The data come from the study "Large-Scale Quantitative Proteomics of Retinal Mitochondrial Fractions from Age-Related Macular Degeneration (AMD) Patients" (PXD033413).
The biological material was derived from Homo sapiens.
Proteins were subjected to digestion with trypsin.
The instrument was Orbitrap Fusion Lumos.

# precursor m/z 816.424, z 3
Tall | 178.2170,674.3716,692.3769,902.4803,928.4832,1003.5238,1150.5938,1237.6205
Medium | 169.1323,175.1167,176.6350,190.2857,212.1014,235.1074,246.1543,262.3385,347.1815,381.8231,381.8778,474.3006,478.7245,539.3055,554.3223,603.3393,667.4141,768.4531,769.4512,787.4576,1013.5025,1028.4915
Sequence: KPASAVLTC[+57.0215]PNASFTDLAEIVSR (0.99)
PTMs: carbamidomethylation on C9 | Calculated monoisotopic mass: 2446.2526 Da | Intensity explained: 60% | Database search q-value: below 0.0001 | Source protein: Patatin-like phospholipase domain-containing protein 7 (PNPLA7, Q6ZV29) | Residues: 1223-1245 | Residues the ladder does not order: K1-V6, P10-A12, I20-S22
Assignments:
| m/z | ion |
|---|---|
| 175.12 | y1 |
| 212.10 | internal-PN |
| 474.30 | y4 |
| 554.32 | b6 |
| 603.34 | y5 |
| 667.41 | b7 |
| 674.37 | y6 |
| 768.45 | b8 |
| 769.45 | y7-H2O |
| 787.46 | y7 |
| 902.48 | y8 |
| 928.48 | b9 |
| 1003.52 | y9 |
| 1150.59 | y10 |
| 1237.62 | y11 |